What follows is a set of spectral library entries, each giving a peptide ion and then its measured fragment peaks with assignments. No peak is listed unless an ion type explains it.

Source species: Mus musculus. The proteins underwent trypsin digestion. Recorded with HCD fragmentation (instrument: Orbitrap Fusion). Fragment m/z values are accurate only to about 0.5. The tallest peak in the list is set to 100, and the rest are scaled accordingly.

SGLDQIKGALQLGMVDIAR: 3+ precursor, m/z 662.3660
157.0 7 y1-H2O
175.1 11 y1
229.2 6 y2-NH3
258.0 9 b3
359.2 22 y3
373.1 9 b4
435.9 10 b9 2+
474.2 29 y4
484.1 9 b5-NH3
556.5 12 b11 2+
573.3 36 y5
574.3 7 y5 13C
614.3 13 b6
686.6 7 y13 2+
704.3 19 y6
705.4 9 y6 13C
742.9 13 y14 2+
761.4 100 y7
762.4 35 y7 13C
864.5 16 y16 2+
870.4 20 b9 or b17 2+
874.5 45 y8
875.4 21 y8 13C
949.8 5 y18 2+
965.6 5 b10-H2O
983.4 20 b10
984.5 10 b10 13C
1002.6 7 y9
1003.7 5 y9 13C
1093.5 3 b11-H2O
1094.6 4 b11-NH3
1111.6 19 b11
1112.7 7 b11 13C
1243.7 10 y12
1244.7 4 y12 13C
1281.7 2 b13
1371.8 2 y13
How sure: firm, 99%

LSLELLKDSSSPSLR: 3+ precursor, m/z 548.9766
157.0 59 y1-H2O
173.1 67 a2
201.0 47 b2
236.8 36 y4 2+
375.2 24 y3
425.2 14 b4-H2O or y8 2+
443.3 38 b4
472.3 60 y4
488.8 68 y9 2+
545.3 30 y10 2+
559.3 28 y5
602.1 52 y11 2+
666.6 62 y12 2+
723.1 77 y13 2+
733.3 50 y7
734.3 16 y7 13C
757.3 25 y14-H2O 2+
766.6 89 y14 2+
848.3 100 y8
849.4 40 y8 13C
912.5 8 b8
976.4 68 y9
977.5 31 y9 13C
1068.7 4 b10-H2O
1089.7 20 y10
1090.6 12 y10 13C
1202.8 7 y11
1331.7 6 y12
How sure: firm, 99%